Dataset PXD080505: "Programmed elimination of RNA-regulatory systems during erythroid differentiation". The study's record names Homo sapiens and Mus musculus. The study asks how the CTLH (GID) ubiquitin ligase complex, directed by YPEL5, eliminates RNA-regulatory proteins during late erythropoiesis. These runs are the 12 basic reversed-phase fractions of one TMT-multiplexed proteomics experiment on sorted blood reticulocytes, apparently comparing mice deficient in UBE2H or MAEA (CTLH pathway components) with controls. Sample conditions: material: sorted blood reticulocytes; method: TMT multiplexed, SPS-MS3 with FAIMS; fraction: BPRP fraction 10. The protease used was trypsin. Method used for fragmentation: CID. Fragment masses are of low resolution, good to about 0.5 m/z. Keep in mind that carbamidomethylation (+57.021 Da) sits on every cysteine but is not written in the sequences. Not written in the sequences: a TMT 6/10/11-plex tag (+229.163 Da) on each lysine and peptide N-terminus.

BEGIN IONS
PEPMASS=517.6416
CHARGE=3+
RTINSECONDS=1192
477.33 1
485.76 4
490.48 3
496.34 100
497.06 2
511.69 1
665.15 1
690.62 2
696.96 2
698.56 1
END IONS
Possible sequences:
1. RM(ox)QSLSLNK (prob. 0.90)
Precursor mass error: +0.9 ppm
Matched intensity: 3%
Bond coverage: 1 of 8
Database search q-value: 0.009
Measured neutral mass: 1549.903 Da
Order taken from the database: R1-L7, N8-K9
Assignments: 490.48 is y2